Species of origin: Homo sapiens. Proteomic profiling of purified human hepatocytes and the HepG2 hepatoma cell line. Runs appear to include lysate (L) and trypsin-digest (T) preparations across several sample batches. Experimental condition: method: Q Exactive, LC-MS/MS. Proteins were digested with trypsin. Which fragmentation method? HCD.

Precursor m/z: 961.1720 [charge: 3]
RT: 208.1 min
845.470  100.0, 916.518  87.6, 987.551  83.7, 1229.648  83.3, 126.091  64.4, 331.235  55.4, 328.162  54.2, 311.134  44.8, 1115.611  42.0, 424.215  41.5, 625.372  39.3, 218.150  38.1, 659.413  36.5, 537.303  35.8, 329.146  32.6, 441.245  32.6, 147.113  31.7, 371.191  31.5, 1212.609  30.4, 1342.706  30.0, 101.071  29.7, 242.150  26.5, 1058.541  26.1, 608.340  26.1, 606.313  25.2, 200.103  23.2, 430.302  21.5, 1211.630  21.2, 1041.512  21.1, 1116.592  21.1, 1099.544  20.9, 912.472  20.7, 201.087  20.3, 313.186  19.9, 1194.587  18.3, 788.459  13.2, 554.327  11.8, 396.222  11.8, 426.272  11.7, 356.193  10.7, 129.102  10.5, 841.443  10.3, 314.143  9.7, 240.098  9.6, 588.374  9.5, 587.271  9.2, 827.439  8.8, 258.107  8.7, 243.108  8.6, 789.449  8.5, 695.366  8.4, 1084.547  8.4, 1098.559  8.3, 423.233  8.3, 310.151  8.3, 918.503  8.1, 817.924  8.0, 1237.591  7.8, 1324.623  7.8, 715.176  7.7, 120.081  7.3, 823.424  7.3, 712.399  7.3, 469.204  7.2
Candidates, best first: {"QAQILASEAEK(+42.01)AEQINQAAGEASAVLAK": "99%"}
Mods: acetylation on K11; Explained intensity: 88%; Neutral mass: 2880.494 Da
Fragment annotation: {"147.113": "y1 +K", "218.150": "y2 +A", "331.235": "y3 +L", "430.302": "y4 +V", "588.374": "y6 +SA", "659.413": "y7 +A", "788.459": "y8 +E", "845.470": "y9 +G", "423.233": "y9²⁺", "916.518": "y10 +A", "987.551": "y11 +A", "1115.611": "y12 +Q", "1229.648": "y13 +N", "200.103": "b2 +QA", "328.162": "b3 +Q", "441.245": "b4 +I", "554.327": "b5 +L", "625.372": "b6 +A", "712.399": "b7 +S", "841.443": "b8 +E", "912.472": "b9 +A", "1041.512": "b10 +E", "1211.630": "b11 +K(+42.01)", "606.313": "b11²⁺", "129.102": "y1-H2O", "1212.609": "y13-NH3", "827.439": "y17-NH3²⁺", "310.151": "b3-H2O", "311.134": "b3-NH3", "424.215": "b4-NH3", "537.303": "b5-NH3", "608.340": "b6-NH3", "695.366": "b7-NH3", "823.424": "b8-H2O", "1194.587": "b11-NH3", "817.924": "b15-H2O²⁺", "101.071": "a1", "201.087": "int. EA", "240.098": "int. EQ-H2O", "242.150": "int. QI", "243.108": "int. NQ", "258.107": "int. EQ", "313.186": "int. AQI", "329.146": "int. AEQ", "356.193": "int. QIN", "371.191": "int. AEK(+42.01)", "426.272": "int. AQIL", "126.091": "immonium K(ac)-NH3"}